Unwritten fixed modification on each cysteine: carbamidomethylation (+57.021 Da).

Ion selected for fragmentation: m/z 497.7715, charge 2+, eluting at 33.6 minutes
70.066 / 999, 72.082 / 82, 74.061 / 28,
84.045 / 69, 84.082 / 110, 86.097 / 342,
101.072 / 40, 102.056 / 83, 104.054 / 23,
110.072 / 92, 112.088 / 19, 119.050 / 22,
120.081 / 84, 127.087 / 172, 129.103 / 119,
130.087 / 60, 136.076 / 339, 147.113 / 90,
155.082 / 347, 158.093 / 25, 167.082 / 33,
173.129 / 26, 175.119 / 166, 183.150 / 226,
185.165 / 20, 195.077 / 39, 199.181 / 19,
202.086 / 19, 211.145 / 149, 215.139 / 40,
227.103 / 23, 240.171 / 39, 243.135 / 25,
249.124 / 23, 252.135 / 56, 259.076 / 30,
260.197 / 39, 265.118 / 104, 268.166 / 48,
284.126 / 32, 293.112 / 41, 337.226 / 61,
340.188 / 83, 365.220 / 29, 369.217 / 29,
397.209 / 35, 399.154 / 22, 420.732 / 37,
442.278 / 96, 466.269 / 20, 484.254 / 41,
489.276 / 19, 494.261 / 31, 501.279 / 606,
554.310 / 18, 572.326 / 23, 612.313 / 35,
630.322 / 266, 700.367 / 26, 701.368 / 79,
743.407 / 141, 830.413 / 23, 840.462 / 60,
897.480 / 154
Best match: PGPLEPTQR
Confidence in the match: very strong, 99%
Runners-up: none in contention
Modifications: none | Chemical formula: C43H71N13O14 | Error: +4.1 ppm | Matched intensity: 71% | Bond coverage: 6 of 8 | Species: Homo sapiens | Measured neutral mass: 993.528 Da
Fragment ions:
70.066 Imm-P
501.279 y4
155.082 b2
86.097 Imm-L/I
630.322 y5
183.150 int. PL-CO
127.087 a2
175.119 y1
897.480 y8
211.145 int. PL
743.407 y6
340.188 int. PLE
102.056 Imm-E
84.045 Imm-E-H2O
337.226 a4
840.462 y7
252.135 b3
268.166 int. GPL
484.254 y4-NH3
215.139 int. LE-CO
101.072 Imm-Q
420.732 y7(2+)
397.209 int. GPLE
612.313 y5-H2O
494.261 b5
365.220 b4
74.061 Imm-T
243.135 int. LE
158.093 y1-NH3
227.103 int. EP
466.269 a5
112.088 Imm-R-NH3

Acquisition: The origin of the sample is Homo sapiens. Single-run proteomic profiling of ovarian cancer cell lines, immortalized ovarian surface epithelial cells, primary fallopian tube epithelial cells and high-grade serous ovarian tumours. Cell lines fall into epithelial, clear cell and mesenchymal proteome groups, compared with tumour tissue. Experimental condition: material: cell line; strain: CAOV3. Enzymatic digestion was performed using trypsin. Fragmentation | HCD.